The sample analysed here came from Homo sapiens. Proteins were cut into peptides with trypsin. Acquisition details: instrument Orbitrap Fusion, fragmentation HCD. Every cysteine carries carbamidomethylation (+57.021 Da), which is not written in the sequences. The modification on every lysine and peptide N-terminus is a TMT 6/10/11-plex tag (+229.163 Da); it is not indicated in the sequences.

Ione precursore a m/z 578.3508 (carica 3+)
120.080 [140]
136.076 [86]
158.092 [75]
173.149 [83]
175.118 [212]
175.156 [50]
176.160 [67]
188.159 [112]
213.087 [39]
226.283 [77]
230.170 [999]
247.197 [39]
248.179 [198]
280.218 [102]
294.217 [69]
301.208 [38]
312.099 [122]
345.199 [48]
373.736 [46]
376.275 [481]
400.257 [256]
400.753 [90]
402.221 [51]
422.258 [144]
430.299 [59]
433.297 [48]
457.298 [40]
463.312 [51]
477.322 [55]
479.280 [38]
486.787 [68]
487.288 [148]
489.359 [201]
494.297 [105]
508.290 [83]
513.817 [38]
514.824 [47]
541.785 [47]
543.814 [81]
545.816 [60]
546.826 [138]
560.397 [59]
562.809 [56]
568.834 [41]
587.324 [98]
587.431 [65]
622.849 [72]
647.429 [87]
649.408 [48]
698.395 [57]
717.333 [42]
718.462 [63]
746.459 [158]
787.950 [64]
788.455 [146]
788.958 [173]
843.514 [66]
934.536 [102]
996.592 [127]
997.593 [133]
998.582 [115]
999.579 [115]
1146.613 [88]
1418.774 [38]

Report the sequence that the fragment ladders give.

A precursor at m/z 578.3508 with charge 3+ means a neutral mass of 1732.031 Da.

y series from the C-terminal end, starting value H2O + H+ (19.018):
y1 376.275: +357.257 = K(+229.16)
y2 489.359: +113.084 = L/I
y3 560.397: +71.038 = A
y4 647.429: +87.032 = S
y5 718.462: +71.033 = A
y7 934.536: +216.074 = maybe D + T, or E + S; order not shown
y9 1146.613: +212.077 = maybe D + P; order not shown
From the end of the y ladder to the whole peptide (MH+): 586.42 = K(+229.16) with the terminal +229.16

Reading, N- to C-terminus: K{212.077}{216.074}ASALK (unresolved stretches are given as masses). Any L could be I.

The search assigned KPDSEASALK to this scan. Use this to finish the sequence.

- PD: calculated 212.080, observed 212.077
- SE: calculated 216.075, observed 216.074
Total: 1732.034 Da calculated, 1732.031 Da from the precursor.

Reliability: very high, 99%
Interpreted peaks:
ion	m/z
y1	376.275
y2	489.359
y3	560.397
y4	647.429
y5	718.462
y7	934.536
y9	1146.613
b1	587.431
b1^2	294.217
b3^2	400.257
b5^2	508.290
b6^2	543.814
b7^2	587.324
b8^2	622.849
tag ion	230.170